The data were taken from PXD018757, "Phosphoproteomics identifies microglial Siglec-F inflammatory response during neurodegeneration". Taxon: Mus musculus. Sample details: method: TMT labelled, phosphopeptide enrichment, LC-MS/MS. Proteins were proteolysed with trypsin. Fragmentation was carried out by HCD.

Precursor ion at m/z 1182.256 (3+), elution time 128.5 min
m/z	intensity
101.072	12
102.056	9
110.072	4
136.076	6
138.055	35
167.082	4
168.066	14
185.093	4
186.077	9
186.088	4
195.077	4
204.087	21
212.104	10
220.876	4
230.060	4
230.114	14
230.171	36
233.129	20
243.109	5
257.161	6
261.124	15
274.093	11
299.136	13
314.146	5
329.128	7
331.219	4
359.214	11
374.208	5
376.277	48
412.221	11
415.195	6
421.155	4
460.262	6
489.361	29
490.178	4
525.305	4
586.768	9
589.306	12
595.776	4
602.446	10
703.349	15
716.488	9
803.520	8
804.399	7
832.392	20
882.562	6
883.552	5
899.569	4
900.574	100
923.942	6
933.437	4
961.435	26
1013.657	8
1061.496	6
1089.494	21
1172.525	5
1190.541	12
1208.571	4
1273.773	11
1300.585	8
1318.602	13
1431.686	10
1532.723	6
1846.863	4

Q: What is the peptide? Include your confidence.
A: (tmt)-ETENEEQTQLTQNAVS(ph)C(cam)PYLPSNLLK(tmt) (85%) / (tmt)-ETENEEQTQLT(ph)QNAVSC(cam)PYLPSNLLK(tmt) (5%) / (tmt)-ETENEEQTQLTQNAVSC(cam)PY(ph)LPSNLLK(tmt) (5%)
Localization is not certain.

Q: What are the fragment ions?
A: 900.574 y(6)+, 376.277 y(1)+, 230.171 intact tag, 489.361 y(2)+, 961.435 b(6)+, 1089.494 b(7)+, 832.392 b(5)+, 233.129 internal PY-CO, 261.124 internal PY, 703.349 b(4)+, 230.114 internal QT, 299.136 internal PSN, 1318.602 b(9)+, 1190.541 b(8)+, 589.306 b(3)+, 101.072 immonium Q, 1273.773 y(9)+, 359.214 b(1)+, 412.221 internal LPSN, 1431.686 b(10)+, 602.446 y(3)+, 212.104 internal QT-H2O, 716.488 y(4)+, 102.056 immonium E, 803.520 y(5)+, 1013.657 y(7)+, 1300.585 b(9)-H2O+, 804.399 a(5)+, 136.076 immonium Y, 460.262 b(2)+, 415.195 internal TQNA, 882.562 y(6)-H2O+, 1061.496 a(7)+, 1532.723 b(11)+, 374.208 internal PYL, 1172.525 b(8)-H2O+, 243.109 internal QN, 883.552 y(6)-NH3+, 314.146 internal QNA, 421.155 internal C(cam)PY, 186.088 internal NA, 331.219 a(1)+, 185.093 internal PS, 167.082 internal PS-H2O, 525.305 internal PSNLL, 933.437 a(6)+

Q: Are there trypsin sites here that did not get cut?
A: There are none.

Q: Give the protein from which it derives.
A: Potassium voltage-gated channel subfamily A member 4 (Kcna4, Q61423), residues 571 to 596.

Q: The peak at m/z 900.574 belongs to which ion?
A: The peak at m/z 900.574 is the ion y(6)+, which here means the last 6 residues (PSNLLK), charge 1+.